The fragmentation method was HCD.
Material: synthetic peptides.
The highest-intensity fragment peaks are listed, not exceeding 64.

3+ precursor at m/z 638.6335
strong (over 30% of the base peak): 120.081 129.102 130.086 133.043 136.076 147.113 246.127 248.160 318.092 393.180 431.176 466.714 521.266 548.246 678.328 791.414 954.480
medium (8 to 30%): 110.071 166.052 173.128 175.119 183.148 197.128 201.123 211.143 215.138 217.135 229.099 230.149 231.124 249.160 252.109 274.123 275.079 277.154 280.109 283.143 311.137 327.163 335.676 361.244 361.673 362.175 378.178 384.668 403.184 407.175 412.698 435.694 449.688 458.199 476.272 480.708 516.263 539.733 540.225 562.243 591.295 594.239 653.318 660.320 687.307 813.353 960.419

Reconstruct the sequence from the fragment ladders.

Precursor m/z 638.6335, charge 3+, neutral mass 1912.879 Da.

Series: y; read from: C-terminus; start: water plus a proton (19.018):
y1 147.113: +128.095 = K
y2 248.160: +101.047 = T
y3 361.244: +113.084 = L/I
y4 476.272: +115.028 = D
y5 591.295: +115.023 = D
y6 678.328: +87.033 = S
y7 791.414: +113.086 = L/I
y8 954.480: +163.066 = Y
MH+ minus the last y ion: 959.41 = an unassigned stretch

For the b series, read from the N-terminus and start from a proton (1.007):
b2 274.123: +273.116 = a gap that may be C(+57.02) + L/I, or S + W (this step gives no order)
b(n) 653.318: +379.195 = an unassigned stretch
b(n) 813.353: +160.035 = C(+57.02)
b(n) 960.419: +147.066 = F

Putting the steps together: <gap 273.116><gap 379.195>C(cam)FYLSDDLTK. This is not a full sequence. L is written for L/I.

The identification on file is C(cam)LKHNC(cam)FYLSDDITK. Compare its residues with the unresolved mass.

Gap 273.116 -> C(cam)L (273.115)
Gap 379.195 -> KHN (379.197)
The peptide's calculated mass is 1912.881 Da.

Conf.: 0.99
What each peak is: y1-H2O (129.10) | y2 (248.16) | Y immonium (136.08) | a2 (246.13) | y6 (678.33) | int. SDD (318.09) | a1 (133.04) | y7 (791.41) | F immonium (120.08) | int. LSDD (431.18) | y1 (147.11) | y1-NH3 (130.09) | b4-H2O (521.27) | y8 (954.48) | int. YL-CO (249.16) | int. LS (201.12) | H immonium (110.07) | b6++ (407.18) | y4 (476.27) | b5 (653.32) | y3 (361.24) | y5 (591.30) | y2-H2O (230.15) | b8++ (562.24) | b5++ (327.16) | b7++ (480.71) | b2 (274.12) | int. NC(cam) (275.08) | int. HN (252.11) | b7 (960.42) | int. YL (277.15) | int. LS-CO (173.13) | int. IT-H2O (197.13) | int. IT (215.14) | int. FY-CO (283.14) | b6 (813.35) | y6-H2O (660.32) | int. FY (311.14)